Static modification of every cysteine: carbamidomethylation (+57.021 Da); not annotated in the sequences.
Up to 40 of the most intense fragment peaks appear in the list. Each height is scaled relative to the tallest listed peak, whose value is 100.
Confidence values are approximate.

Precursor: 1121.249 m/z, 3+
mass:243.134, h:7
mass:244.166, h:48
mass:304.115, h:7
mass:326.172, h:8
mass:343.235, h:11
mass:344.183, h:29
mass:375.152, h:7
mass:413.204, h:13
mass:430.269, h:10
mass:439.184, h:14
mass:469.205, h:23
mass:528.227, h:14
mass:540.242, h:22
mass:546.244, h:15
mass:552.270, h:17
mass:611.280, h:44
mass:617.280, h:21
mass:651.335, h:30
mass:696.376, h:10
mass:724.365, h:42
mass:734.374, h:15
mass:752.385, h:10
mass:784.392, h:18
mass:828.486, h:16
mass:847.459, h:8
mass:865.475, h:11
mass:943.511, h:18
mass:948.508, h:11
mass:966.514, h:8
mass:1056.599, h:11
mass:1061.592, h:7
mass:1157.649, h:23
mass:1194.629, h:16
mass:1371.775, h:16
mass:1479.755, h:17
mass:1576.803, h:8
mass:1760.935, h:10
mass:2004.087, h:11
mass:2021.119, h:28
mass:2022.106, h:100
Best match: (ac)-TVTSDAPAGGGEAAIPPEDLVTLTIDGIDISVPK (prob. 0.90)
Mods: acetylation on the N-terminus | Calculated mass: 3360.7188 Da | Cleavages seen: 13 of 33 | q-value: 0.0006 | Protein match: NADH-quinone oxidoreductase (nqo5, A0ABY3Z3B9) | Order not shown by the fragments: T1-V2, S4-D5, P7-I15, P16-V21, T22-L23, G27-I30, P33-K34
Assignments:
| m/z | ion |
|---|---|
| 243.13 | b2+ |
| 244.17 | y2+ |
| 304.12 | internal TSD |
| 326.17 | b3-H2O+ |
| 343.24 | y3+ |
| 344.18 | b3+ |
| 375.15 | internal TSDA |
| 413.20 | b4-H2O+ |
| 430.27 | y4+ |
| 439.18 | internal PPED |
| 469.21 | internal PAGGGE |
| 528.23 | b5-H2O+ |
| 546.24 | b5+ |
| 552.27 | internal PPEDL |
| 617.28 | b6+ |
| 651.34 | internal PPEDLV |
| 828.49 | y8+ |
| 943.51 | y9+ |
| 1056.60 | y10+ |
| 1157.65 | y11+ |
| 1371.78 | y13+ |
| 2004.09 | y19-H2O+ |
| 2022.11 | y19+ |

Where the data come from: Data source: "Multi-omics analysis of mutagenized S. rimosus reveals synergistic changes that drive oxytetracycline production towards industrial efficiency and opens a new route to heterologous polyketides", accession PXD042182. The sample was obtained from Streptomyces rimosus subsp. rimosus. Sample details: material: cells. For digestion, trypsin was used. Acquisition was done on Q Exactive HF. Where isotope peaks gave a fragment's charge, it was converted to its singly charged m/z.